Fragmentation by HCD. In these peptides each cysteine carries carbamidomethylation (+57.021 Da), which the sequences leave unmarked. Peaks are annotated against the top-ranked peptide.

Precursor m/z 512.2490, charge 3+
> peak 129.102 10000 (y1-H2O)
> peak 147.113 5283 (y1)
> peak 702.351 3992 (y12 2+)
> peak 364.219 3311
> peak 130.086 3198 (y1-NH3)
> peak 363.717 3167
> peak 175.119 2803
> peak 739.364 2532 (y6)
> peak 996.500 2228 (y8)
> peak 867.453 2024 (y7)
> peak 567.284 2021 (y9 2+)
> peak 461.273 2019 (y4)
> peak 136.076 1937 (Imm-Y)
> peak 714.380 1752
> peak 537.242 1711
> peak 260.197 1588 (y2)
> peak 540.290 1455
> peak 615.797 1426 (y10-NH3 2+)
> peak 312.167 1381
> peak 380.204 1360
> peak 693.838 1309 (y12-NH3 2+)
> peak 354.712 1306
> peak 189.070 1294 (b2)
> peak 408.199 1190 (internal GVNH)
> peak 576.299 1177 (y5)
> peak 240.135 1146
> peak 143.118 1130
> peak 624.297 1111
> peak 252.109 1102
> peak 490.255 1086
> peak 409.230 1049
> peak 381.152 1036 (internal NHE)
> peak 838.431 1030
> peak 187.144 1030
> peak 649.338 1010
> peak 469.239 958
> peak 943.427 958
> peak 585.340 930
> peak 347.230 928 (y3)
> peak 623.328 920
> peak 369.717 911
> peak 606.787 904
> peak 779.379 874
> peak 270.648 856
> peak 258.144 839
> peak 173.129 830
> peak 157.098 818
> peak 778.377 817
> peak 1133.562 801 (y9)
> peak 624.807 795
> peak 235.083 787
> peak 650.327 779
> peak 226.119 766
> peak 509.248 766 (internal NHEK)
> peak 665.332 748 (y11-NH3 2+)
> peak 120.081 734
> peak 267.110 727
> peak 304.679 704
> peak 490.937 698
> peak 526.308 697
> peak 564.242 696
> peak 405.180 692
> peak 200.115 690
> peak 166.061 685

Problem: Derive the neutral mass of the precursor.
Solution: The m/z less the proton mass (1.00728), all multiplied by 3, is 1533.725 Da.

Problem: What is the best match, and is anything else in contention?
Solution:
* MGVNHEKYDNSLK | 99%

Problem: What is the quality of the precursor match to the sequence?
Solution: Theoretical m/z 512.2488; mass error +0.4 ppm.

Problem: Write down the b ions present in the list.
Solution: b2.